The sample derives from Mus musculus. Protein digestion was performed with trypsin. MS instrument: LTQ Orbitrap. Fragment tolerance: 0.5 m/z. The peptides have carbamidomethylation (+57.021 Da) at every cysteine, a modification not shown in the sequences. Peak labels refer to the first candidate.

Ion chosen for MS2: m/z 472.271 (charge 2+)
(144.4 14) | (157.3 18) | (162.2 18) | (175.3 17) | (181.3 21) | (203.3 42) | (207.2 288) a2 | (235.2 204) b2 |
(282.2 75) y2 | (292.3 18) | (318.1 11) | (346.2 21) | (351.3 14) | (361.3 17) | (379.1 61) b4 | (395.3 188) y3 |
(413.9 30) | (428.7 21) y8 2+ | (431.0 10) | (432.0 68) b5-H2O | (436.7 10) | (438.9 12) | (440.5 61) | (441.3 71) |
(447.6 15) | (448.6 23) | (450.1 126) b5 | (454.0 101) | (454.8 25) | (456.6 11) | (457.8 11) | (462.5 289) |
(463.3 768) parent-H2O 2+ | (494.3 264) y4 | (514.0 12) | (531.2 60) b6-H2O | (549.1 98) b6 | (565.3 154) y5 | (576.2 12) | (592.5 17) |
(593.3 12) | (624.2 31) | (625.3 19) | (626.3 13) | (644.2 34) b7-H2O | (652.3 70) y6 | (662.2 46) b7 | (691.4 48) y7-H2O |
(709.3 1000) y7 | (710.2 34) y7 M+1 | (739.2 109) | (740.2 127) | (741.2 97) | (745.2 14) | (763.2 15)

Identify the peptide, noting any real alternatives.
SFGSAVLTR[Label:13C(6)]
Match confidence: very strong

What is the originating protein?
Aquaporin-1 (Aqp1, Q02013), residues 196 to 204.

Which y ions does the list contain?
y2, y3, y4, y5, y6, y7 and y8.

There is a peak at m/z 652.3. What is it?
Assignment for m/z 652.3: y6, i.e. the last 6 residues (SAVLTR), charge 1+.